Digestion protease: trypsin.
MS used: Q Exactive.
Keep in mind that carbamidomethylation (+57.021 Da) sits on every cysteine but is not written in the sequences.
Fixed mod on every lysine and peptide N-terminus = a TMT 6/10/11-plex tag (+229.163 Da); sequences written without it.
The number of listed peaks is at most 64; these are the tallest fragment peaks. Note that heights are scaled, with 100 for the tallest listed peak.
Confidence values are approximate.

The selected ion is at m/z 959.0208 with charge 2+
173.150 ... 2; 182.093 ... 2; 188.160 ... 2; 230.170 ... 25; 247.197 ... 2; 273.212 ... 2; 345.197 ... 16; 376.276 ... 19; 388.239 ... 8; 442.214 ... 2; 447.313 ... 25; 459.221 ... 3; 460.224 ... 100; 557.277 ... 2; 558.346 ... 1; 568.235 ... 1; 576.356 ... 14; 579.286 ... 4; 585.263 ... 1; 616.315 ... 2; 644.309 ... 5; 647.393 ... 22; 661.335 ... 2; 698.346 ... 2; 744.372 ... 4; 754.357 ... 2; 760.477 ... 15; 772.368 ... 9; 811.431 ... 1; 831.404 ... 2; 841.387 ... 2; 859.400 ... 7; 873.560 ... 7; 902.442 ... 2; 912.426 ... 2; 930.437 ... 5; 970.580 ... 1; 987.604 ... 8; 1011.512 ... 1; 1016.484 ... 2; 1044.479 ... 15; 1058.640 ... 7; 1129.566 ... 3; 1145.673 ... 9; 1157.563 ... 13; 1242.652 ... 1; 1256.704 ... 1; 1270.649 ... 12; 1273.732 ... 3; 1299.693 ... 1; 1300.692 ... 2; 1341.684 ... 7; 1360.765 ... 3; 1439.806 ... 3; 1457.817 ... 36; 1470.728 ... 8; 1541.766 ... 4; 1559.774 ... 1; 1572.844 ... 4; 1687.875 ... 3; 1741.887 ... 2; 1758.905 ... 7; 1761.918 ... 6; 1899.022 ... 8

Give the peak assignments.
y1	376.28
y2	447.31
y3	576.36
y4	647.39
y5	760.48
y6	873.56
y7	987.60
y8	1058.64
y9	1145.67
y10	1273.73
y11	1360.77
y12	1457.82
y13	1572.84
b1	345.20
b2	460.22
b3	557.28
b4	644.31
b5	772.37
b6	859.40
b7	930.44
b8	1044.48
b9	1157.56
b10	1270.65
b11	1341.68
b12	1470.73
b13	1541.77
y3-18	558.35
y7-17	970.58
y10-17	1256.70
y12-18	1439.81
b2-18	442.21
b5-18	754.36
b6-18	841.39
b7-18	912.43
a4	616.32
a5	744.37
a6	831.40
a7	902.44
a8	1016.48
a9	1129.57
a10	1242.65
int. PSQSAN	585.26
tag ion	230.17

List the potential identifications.
DDPSQSANLLAEAK (99%)

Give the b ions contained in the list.
b1, b2, b3, b4, b5, b6, b7, b8, b9, b10, b11, b12 and b13.

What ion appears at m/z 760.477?
The annotation at m/z 760.477 is y5, which stands for the last 5 residues (LAEAK), charge 1+.

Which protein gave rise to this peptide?
Immunoglobulin G-binding protein A (spa, P38507), residues 189 to 202; it is shared, with other genes numbering 22.

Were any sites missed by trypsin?
There are none.